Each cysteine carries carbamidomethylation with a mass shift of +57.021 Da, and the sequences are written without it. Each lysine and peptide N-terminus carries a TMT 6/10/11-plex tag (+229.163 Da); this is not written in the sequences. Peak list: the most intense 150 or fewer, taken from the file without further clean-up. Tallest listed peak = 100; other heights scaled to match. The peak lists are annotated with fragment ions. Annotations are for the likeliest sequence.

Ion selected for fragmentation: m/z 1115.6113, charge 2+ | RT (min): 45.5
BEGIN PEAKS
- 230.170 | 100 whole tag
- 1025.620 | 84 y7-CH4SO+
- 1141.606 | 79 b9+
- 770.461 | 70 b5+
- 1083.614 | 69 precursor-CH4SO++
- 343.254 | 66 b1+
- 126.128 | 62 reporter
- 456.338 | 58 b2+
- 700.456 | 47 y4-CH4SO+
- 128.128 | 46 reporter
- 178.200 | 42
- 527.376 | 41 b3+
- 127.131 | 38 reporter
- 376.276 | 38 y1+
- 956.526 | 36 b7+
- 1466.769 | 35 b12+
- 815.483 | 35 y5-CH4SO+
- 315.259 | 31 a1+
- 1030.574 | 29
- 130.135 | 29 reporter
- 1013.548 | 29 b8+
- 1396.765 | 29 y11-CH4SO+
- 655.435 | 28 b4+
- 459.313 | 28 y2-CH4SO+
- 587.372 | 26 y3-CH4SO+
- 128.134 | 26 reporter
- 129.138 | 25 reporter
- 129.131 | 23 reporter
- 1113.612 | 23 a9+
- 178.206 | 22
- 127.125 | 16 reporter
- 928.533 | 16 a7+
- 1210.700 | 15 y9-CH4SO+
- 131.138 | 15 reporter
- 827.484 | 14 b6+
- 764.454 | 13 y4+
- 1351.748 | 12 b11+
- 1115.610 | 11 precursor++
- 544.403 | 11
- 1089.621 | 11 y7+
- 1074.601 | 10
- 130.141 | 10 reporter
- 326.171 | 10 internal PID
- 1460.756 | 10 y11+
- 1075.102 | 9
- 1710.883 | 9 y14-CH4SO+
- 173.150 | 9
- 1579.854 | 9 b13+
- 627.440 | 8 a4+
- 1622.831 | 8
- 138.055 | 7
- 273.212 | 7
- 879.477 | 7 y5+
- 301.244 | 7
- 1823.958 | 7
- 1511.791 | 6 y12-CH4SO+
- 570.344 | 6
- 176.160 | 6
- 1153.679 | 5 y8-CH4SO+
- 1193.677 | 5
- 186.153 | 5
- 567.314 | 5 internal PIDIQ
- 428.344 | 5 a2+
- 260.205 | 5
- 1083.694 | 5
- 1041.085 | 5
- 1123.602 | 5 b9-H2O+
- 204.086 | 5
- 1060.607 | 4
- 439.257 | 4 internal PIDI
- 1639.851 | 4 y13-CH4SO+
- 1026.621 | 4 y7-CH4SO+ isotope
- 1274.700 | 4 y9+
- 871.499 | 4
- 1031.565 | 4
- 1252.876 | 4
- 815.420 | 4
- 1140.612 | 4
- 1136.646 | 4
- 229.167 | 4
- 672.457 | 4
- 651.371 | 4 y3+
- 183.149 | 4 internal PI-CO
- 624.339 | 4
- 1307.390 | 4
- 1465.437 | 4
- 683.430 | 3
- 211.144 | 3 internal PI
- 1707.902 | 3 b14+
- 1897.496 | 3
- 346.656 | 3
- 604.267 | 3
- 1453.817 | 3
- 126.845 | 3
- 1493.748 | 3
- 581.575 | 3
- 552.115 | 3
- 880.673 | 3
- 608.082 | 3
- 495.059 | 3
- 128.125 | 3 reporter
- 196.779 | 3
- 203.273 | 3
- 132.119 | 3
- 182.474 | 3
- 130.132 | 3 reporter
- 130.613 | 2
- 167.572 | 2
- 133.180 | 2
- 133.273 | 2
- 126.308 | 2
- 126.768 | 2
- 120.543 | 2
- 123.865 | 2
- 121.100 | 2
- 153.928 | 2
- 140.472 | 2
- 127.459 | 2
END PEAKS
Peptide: ILAQDGEGQPIDIQM[Oxidation]K, probability 0.99
Modifications: oxidation on M15 | Elemental formula: C91[13C]8H166N22[15N]2O31S | Monoisotopic mass: 2229.2081 Da | Error: -0.0 ppm | Explained intensity: 81% | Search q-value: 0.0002

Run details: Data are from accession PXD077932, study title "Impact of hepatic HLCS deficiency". The sample was obtained from Mus musculus. Recorded for this sample: run type: fraction series; material: liver; genotype: Hlcs floxed; time: 24 h fasted; tmt mix: eGFP-injected control and iCre-injected Hlcs liver knockout; fraction: 2. Digest: trypsin. Instrument = Orbitrap Fusion Lumos; fragmentation = HCD.